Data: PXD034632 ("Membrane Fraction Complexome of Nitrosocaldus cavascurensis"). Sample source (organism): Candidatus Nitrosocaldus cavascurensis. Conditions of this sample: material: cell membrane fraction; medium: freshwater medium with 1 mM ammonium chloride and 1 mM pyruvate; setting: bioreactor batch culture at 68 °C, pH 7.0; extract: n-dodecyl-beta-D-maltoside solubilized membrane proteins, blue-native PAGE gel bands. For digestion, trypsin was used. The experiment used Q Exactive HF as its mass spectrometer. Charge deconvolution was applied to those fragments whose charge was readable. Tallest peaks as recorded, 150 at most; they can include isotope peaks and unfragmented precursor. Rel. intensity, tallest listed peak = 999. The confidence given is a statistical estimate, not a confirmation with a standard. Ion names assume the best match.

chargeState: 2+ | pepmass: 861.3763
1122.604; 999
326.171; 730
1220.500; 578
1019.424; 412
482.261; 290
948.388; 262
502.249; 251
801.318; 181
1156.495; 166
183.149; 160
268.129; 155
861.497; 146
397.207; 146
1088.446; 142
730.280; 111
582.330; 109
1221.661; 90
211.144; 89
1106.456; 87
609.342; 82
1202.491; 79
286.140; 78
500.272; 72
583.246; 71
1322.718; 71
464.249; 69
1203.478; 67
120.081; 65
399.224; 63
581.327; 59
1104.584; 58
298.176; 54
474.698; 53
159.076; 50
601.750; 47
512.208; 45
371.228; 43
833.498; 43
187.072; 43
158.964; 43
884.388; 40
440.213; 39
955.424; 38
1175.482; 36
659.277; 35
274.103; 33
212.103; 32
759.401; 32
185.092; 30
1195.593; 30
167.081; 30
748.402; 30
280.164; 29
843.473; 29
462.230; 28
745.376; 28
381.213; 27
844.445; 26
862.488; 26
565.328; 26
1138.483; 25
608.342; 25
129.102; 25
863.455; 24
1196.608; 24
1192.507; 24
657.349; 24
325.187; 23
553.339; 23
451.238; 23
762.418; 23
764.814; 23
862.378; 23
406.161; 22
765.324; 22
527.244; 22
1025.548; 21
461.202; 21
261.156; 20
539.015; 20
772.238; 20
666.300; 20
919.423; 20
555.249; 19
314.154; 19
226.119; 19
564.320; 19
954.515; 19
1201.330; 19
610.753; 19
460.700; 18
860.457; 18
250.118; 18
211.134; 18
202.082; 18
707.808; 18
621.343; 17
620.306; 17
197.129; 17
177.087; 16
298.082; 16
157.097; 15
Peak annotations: int PLD 326.171, b12 1220.500, b10 1019.424, b9 948.388, y5 502.249, b8 801.318, b12-CH4SO 1156.495, int PLDA 397.207, b11-H2O 1088.446, b7 730.280, b11 1106.456, b12-H2O 1202.491, b6 583.246, b12-NH3 1203.478, immonium F 120.081, b9++ 474.698, y2-H2O 159.076, b12-H2O++ 601.750, b5 512.208, b9-CH4SO 884.388, int NPLD 440.213, b10-CH4SO 955.424, b13++ 659.277, y3-H2O 274.103, a12 1192.507, int NPL 325.187, b15-NH3++ 764.814, a6 555.249, b12++ 610.753, y2 177.087
First choice: DTASHAM(ox)AFASNPLDAS
Chance of being right: 98%
PTMs: oxidation on M7; Formula: C71H108N20O28S; Monoisotopic mass: 1720.7363 Da; Mass error: +1.0 ppm; Bond coverage: 10 of 16; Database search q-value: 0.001; Taxon: Candidatus Nitrosocaldus; Peptide ends: one end was not made by the enzyme; Residues the ladder does not order: D1-H5, L14-D15, A16-S17